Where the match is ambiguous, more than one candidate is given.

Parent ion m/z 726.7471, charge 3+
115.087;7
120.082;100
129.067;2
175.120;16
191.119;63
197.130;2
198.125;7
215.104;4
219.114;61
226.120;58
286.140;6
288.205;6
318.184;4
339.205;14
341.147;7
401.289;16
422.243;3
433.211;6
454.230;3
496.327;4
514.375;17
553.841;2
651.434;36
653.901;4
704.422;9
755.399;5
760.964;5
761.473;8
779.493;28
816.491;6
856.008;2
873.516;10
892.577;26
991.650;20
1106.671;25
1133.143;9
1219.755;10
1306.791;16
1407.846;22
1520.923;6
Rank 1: FAVDPQITSLDVLQHILIR
Assignment confidence: 90%
Mods: none; Source protein: TBC1 domain family member 25 (TBC1D25, Q3MII6); Position in protein: 54-72; Organism: Homo sapiens; Measured neutral mass: 2177.219 Da; Order not shown by the fragments: F1-A2, P5-Q6
Peak identities:
m/z 175.120: y(1)
m/z 288.205: y(2)
m/z 401.289: y(3)
m/z 514.375: y(4)
m/z 651.434: y(5)
m/z 779.493: y(6)
m/z 892.577: y(7)
m/z 991.650: y(8)
m/z 496.327: y(8) 2+
m/z 1106.671: y(9)
m/z 553.841: y(9) 2+
m/z 1219.755: y(10)
m/z 1306.791: y(11)
m/z 653.901: y(11) 2+
m/z 1407.846: y(12)
m/z 704.422: y(12) 2+
m/z 1520.923: y(13)
m/z 760.964: y(13) 2+
m/z 873.516: y(15) 2+
m/z 219.114: b(2)
m/z 318.184: b(3)
m/z 433.211: b(4)
m/z 191.119: a(2)
m/z 198.125: internal-PQ-CO
m/z 215.104: internal-VD
m/z 226.120: internal-PQ
m/z 286.140: internal-AVD
m/z 339.205: internal-PQI
m/z 341.147: internal-DPQ
m/z 454.230: internal-DPQI
m/z 120.082: imm(F)

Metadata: organism=Homo sapiens. The method of fragmentation was HCD.